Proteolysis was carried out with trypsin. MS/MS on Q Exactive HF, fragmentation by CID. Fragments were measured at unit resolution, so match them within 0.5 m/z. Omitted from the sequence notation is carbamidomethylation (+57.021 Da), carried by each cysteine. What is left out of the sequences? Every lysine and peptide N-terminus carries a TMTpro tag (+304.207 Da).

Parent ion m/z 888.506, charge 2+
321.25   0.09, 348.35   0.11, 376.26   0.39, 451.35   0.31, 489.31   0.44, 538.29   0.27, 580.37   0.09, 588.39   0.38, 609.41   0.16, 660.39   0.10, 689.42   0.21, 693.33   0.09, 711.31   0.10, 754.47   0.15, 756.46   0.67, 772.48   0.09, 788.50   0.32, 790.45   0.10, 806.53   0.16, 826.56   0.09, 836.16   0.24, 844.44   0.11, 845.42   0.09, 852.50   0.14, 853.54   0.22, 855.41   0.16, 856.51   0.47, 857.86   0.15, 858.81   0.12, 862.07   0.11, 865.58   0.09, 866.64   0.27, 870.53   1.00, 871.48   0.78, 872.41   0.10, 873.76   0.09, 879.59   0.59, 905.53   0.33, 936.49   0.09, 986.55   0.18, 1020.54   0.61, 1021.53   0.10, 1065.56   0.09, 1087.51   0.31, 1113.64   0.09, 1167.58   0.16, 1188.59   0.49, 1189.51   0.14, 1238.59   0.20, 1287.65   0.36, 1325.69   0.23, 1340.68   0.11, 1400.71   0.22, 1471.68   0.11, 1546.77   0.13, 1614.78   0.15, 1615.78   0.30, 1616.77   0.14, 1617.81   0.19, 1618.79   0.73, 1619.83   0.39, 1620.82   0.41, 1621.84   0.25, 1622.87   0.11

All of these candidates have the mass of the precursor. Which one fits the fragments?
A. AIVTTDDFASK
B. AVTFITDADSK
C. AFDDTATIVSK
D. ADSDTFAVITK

Option A: AIVTTDDFASK. A count of matched b and y ions gives 20 for A, 7 for B, 6 for C and 5 for D.

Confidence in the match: high
Peak assignments:
mz,ion
451.35,y1
538.29,y2
609.41,y3
756.46,y4
871.48,y5
986.55,y6
1087.51,y7
1188.59,y8
1287.65,y9
1400.71,y10
376.26,b1
489.31,b2
588.39,b3
689.42,b4
790.45,b5
905.53,b6
1020.54,b7
1167.58,b8
1238.59,b9
1325.69,b10
772.48,b5-H2O
348.35,a1
879.59,precursor-H2O++
872.41,y5 13C
1021.53,b7 13C
1189.51,y8 13C